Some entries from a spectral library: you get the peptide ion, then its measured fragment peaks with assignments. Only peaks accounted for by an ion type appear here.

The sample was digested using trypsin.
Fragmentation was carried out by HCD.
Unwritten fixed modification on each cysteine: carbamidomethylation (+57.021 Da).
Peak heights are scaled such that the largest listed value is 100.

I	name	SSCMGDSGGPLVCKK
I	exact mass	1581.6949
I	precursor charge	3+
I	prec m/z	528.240
104.053 = 8.65 imm. M
129.103 = 14.43 y1-H2O
133.044 = 70.38 imm. C(cam)
145.062 = 4.29 internal-SG
147.077 = 71.28 a2
147.114 = 12.98 y1
173.057 = 5.09 internal-GD
175.072 = 44.33 b2
189.069 = 3.91 internal-MG
248.071 = 22.15 internal-SC
264.086 = 29.34 internal-CM-CO
275.211 = 13.02 y2
289.135 = 7.88 internal-CK
292.081 = 17.03 internal-CM
304.098 = 7.28 internal-MGD
317.094 = 36.54 b3-H2O
335.104 = 20.64 b3
349.104 = 8.49 internal-CMG
429.750 = 14.10 y8 2+
435.242 = 58.55 y3
464.129 = 9.97 internal-CMGD
470.223 = 27.85 y13 3+
499.232 = 3.93 y14 3+
522.240 = 6.20 prec-H2O 3+
522.575 = 8.65 prec-H2O 3+ isotope
534.311 = 34.83 y4
615.810 = 8.40 y12-H2O 2+
647.396 = 15.31 y5
695.822 = 5.38 y13-H2O 2+
744.450 = 66.26 y6
801.473 = 34.33 y7
858.494 = 28.27 y8
945.527 = 88.30 y9
1060.553 = 28.75 y10
1117.574 = 38.93 y11
1248.620 = 100.00 y12
1408.650 = 76.06 y13
1495.683 = 14.71 y14
Confidence in the match: confident, 99%

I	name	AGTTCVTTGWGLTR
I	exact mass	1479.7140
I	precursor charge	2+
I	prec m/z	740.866
129.065 = 1.57 b2
133.042 = 3.70 imm. C(cam)
159.076 = 1.47 internal-GT
175.118 = 3.97 y1
230.113 = 6.13 b3
232.110 = 3.96 internal-CV-CO
260.106 = 2.49 internal-CV
262.084 = 7.03 internal-TC
276.166 = 5.34 y2
313.150 = 15.99 b4-H2O
331.159 = 2.81 b4
361.153 = 4.69 internal-TCV
389.250 = 1.98 y3
446.271 = 15.86 y4
473.180 = 7.35 b5-H2O
491.193 = 4.38 b5
562.265 = 1.83 a6
572.248 = 6.96 b6-H2O
575.785 = 1.76 y10 2+
590.255 = 1.41 b6
617.306 = 2.73 y11-H2O 2+
626.317 = 2.20 y11 2+
632.350 = 8.31 y5
667.829 = 2.33 y12-H2O 2+
689.372 = 30.40 y6
731.856 = 4.81 prec-H2O 2+
790.418 = 34.20 y7
891.468 = 100.00 y8
990.536 = 48.68 y9
1150.567 = 46.46 y10
1251.616 = 9.79 y11
Confidence in the match: confident, 99%